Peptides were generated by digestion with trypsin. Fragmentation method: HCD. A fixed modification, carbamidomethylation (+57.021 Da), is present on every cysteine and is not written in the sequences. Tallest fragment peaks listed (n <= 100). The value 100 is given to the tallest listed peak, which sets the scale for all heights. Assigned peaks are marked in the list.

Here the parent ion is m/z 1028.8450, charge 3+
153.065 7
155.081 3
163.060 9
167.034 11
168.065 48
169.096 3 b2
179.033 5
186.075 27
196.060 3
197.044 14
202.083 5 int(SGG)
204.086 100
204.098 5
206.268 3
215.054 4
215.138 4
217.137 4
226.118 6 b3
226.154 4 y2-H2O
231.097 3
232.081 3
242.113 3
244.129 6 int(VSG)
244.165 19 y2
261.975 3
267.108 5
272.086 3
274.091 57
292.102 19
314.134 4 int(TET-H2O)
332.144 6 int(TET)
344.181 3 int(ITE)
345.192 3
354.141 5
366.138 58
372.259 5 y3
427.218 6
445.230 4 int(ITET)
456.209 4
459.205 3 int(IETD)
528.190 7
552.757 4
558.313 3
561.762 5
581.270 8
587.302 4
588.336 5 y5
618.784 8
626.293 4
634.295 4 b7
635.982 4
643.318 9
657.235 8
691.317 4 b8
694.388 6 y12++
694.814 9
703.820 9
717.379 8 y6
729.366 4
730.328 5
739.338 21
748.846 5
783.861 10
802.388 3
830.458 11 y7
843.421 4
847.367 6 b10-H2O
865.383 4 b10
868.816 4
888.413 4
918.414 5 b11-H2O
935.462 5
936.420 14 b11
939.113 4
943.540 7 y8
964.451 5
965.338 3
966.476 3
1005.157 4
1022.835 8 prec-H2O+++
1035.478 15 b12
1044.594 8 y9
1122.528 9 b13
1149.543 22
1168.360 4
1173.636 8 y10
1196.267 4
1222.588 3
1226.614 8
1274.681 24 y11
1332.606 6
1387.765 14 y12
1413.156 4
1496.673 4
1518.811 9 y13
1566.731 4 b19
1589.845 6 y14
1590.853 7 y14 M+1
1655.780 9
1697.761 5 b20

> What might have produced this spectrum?
APGFGGFGSSAVSGGSTAAMITETIIETDKPK [95%]

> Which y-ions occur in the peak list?
y2, y3, y5, y6, y7, y8, y9, y10, y11, y12, y13 and y14.

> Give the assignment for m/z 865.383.
Peak m/z 865.383 -> b10: the first 10 residues (APGFGGFGSS), charge 1+.

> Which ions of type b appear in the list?
b2, b3, b7, b8, b10, b11, b12, b13, b19 and b20.

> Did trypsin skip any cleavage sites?
No site was missed.